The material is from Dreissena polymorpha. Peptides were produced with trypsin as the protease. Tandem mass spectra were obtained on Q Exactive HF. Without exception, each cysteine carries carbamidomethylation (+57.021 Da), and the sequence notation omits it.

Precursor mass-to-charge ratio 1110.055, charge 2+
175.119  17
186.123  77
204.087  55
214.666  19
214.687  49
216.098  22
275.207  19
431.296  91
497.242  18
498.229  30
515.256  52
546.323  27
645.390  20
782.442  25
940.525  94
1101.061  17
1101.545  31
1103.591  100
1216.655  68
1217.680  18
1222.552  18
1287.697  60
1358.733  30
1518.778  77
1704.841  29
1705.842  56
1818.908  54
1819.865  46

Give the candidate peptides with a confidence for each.
1. NTGKNWCAALYGTHVDGVKK (prob. 99%)

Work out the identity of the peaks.
ion	m/z
y(2)+	275.207
y(4)+	431.296
y(5)+	546.323
y(6)+	645.390
y(7)+	782.442
y(9)+	940.525
y(10)+	1103.591
y(11)+	1216.655
y(12)+	1287.697
y(13)+	1358.733
y(14)+	1518.778
y(15)+	1704.841
y(16)+	1818.908
b(2)+	216.098
b(5)+	515.256
b(5)-H2O+	497.242
b(5)-NH3+	498.229
prec-H2O++	1101.061
prec-NH3++	1101.545
GK internal	186.123
y(15)+ iso1	1705.842

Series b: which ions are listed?
b2 and b5.

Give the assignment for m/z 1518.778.
m/z 1518.778 is y(14)+: the last 14 residues (CAALYGTHVDGVKK), charge 1+.

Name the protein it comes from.
Uncharacterized protein (DPMN_101509, A0A9D4R964), residues 111 to 130.